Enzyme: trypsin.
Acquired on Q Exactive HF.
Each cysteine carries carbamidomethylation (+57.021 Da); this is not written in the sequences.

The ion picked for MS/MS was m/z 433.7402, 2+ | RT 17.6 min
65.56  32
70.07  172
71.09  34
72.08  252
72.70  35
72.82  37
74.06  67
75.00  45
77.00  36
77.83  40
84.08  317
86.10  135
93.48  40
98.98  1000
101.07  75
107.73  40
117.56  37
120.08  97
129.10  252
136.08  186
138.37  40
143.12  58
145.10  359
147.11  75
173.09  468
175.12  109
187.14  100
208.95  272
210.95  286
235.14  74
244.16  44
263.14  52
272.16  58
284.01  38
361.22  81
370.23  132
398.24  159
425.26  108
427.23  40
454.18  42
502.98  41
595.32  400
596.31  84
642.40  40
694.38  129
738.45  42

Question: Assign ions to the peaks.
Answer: 175.12 y1, 361.22 y3, 595.32 y5, 694.38 y6, 173.09 b2, 272.16 b3, 74.06 a1, 145.10 a2, 244.16 a3, 72.08 immonium V, 136.08 immonium Y

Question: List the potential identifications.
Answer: TAVYAVSR, probability 90%

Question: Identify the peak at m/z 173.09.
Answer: It is b2 at m/z 173.09: the first 2 residues (TA), charge 1+.

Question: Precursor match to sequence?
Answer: The error is +0.1 ppm relative to the theoretical m/z of 433.7402.